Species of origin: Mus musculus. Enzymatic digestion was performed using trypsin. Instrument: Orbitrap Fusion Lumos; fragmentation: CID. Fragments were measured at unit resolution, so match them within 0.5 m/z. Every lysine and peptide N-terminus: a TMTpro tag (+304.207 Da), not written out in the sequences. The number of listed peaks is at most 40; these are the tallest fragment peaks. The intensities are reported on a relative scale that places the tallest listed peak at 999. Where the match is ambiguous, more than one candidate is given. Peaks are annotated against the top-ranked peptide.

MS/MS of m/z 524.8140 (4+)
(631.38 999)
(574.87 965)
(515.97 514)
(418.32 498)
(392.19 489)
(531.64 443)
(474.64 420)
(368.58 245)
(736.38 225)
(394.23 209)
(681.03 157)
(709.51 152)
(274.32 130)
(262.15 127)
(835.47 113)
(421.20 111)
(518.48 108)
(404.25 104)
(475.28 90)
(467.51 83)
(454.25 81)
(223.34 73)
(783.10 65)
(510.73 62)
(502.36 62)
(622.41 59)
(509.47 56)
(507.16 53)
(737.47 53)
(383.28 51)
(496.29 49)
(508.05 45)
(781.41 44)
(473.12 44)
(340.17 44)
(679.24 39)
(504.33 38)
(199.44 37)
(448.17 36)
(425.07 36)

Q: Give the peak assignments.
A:
- y6++, 531.64
- y7++ +S, 574.87
- y8++ +L, 631.38
- y8+++, 421.20
- y9++ +V, 681.03
- y9+++, 454.25
- y10++ +G, 709.51
- y11++ +F, 783.10
- b1 +V, 404.25
- b3 +QF, 679.24
- b4 +G, 736.38
- b5 +V, 835.47
- b5++, 418.32
- b6++ +L, 474.64
- b7++ +S, 518.48
- y8-H2O++, 622.41
- b7-H2O++, 509.47
- a2, 504.33
- b4 iso1, 737.47

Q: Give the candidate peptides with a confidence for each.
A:
#1 VQFGVLSPDELKR, probability 0.99

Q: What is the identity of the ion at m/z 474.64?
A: The peak at m/z 474.64 comes from b6++, that is, the first 6 residues (VQFGVL), charge 2+.

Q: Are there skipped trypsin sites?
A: 1 skipped, after K12.

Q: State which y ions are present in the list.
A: y6, y7, y8, y9, y10 and y11.